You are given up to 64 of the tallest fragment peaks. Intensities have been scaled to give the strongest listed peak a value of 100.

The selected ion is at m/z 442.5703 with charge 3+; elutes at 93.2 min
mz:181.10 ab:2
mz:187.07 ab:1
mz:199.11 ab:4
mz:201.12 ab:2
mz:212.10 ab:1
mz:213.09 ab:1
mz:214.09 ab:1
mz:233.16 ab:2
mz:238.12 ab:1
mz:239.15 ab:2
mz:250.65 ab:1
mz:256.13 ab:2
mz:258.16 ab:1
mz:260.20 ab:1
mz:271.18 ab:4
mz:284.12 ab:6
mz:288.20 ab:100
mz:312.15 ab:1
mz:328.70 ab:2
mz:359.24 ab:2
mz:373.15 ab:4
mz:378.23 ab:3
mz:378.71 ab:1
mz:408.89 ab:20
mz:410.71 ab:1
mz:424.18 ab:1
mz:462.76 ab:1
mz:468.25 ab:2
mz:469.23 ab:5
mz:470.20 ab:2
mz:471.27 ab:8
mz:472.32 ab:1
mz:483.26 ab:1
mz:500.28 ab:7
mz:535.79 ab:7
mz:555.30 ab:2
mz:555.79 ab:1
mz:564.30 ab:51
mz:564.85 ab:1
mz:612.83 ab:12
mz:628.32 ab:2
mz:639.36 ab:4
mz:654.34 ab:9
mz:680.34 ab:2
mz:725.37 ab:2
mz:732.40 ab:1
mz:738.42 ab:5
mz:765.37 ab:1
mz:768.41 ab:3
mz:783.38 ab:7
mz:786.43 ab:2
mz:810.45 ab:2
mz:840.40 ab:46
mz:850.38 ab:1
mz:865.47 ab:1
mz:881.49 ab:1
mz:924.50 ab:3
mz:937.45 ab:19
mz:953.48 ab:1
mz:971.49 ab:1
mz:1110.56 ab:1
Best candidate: TPGEWVRPDLR (99%)
Modifications: none
Molecular formula: C59H92N18O17
Calculated monoisotopic mass: 1324.6888 Da
Precursor mass error: +0.2 ppm
Cleavages seen: 8 of 10
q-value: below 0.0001
Species: Chlorobaculum tepidum
Measured neutral mass: 1324.689 Da
Fragment assignments: 181.10 b(2)-H2O | 187.07 internal GE | 199.11 b(2) | 213.09 internal PD | 238.12 b(3)-H2O | 250.65 y(4)^2+ | 256.13 b(3) | 271.18 y(2)-NH3 | 284.12 internal PGE | 288.20 y(2) | 328.70 y(5)^2+ | 373.15 internal GEW | 378.23 y(6)^2+ | 408.89 y(10)^3+ | 462.76 y(7)-NH3^2+ | 468.25 internal VRPD | 470.20 internal PGEW | 471.27 y(7)^2+ | 483.26 y(4)-NH3 | 500.28 y(4) | 535.79 y(8)^2+ | 555.30 y(9)-H2O^2+ | 555.79 y(9)-NH3^2+ | 564.30 y(9)^2+ | 612.83 y(10)^2+ | 639.36 y(5)-NH3 | 725.37 internal PGEWVR | 738.42 y(6)-NH3 | 924.50 y(7)-NH3 | 1110.56 y(9)-NH3

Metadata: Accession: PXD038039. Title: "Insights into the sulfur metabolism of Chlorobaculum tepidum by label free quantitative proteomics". Sample origin: Chlorobaculum tepidum TLS. Conditions of this sample: material: whole cell lysate; time: 20 hours post incubation. Enzyme used for proteolysis: trypsin. Fragmentation | HCD.